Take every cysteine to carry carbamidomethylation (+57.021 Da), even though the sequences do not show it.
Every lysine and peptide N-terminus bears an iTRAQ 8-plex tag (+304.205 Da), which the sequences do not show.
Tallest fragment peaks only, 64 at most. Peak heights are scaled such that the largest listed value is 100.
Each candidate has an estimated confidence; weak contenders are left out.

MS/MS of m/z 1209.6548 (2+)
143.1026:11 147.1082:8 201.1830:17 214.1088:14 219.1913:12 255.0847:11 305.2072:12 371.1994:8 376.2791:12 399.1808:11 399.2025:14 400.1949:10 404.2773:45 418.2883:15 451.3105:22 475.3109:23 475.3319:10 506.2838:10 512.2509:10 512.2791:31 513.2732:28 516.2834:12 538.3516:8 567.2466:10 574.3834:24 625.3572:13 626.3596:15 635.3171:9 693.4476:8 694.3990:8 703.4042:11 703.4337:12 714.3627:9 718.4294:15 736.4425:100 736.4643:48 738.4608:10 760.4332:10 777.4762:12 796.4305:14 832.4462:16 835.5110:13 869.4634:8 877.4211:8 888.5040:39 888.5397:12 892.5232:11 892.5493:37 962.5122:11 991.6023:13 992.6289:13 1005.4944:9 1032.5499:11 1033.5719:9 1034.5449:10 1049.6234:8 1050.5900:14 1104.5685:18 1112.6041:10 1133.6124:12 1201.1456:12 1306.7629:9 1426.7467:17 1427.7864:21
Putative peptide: VAVEGQPESIVQEIETMVR (99%)
Modified residues: only the fixed ones
Calculated mass: 2417.2779 Da
Precursor mass error: +7.1 ppm
Intensity explained: 22%
Cleavages seen: 10 of 18
Species: Arachis hypogaea
Residues the ladder does not order: P7-I10, Q12-I14, T16-R19
Fragment annotation:
143.1026 11 unknown
147.1082 8 unknown
201.1830 17 unknown
214.1088 14 unknown
219.1913 12 unknown
255.0847 11 unknown
305.2072 12 unknown
371.1994 8 unknown
376.2791 12 a1
399.1808 11 unknown
399.2025 14 unknown
400.1949 10 unknown
404.2773 45 b1
418.2883 15 unknown
451.3105 22 unknown
475.3109 23 b2
475.3319 10 unknown
506.2838 10 y4
512.2509 10 unknown
512.2791 31 unknown
513.2732 28 unknown
516.2834 12 unknown
538.3516 8 unknown
567.2466 10 unknown
574.3834 24 b3
625.3572 13 unknown
626.3596 15 unknown
635.3171 9 y5
693.4476 8 unknown
694.3990 8 unknown
703.4042 11 unknown
703.4337 12 b4
714.3627 9 unknown
718.4294 15 unknown
736.4425 100 unknown
736.4643 48 unknown
738.4608 10 unknown
760.4332 10 b5
777.4762 12 unknown
796.4305 14 unknown
832.4462 16 unknown
835.5110 13 unknown
869.4634 8 unknown
877.4211 8 unknown
888.5040 39 b6
888.5397 12 unknown
892.5232 11 unknown
892.5493 37 unknown
962.5122 11 unknown
991.6023 13 unknown
992.6289 13 unknown
1005.4944 9 y8
1032.5499 11 unknown
1033.5719 9 unknown
1034.5449 10 unknown
1049.6234 8 unknown
1050.5900 14 unknown
1104.5685 18 y9
1112.6041 10 unknown
1133.6124 12 unknown
1201.1456 12 prec-NH3++
1306.7629 9 unknown
1426.7467 17 unknown
1427.7864 21 unknown

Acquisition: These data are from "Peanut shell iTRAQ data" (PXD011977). The biological material was derived from Arachis hypogaea. The sample: run type: fraction series; material: shell; extract: high-pH reversed-phase peptide fraction; itraq channels: mixed treatment conditions. Peptides were produced with trypsin as the protease. Measured on TripleTOF 5600.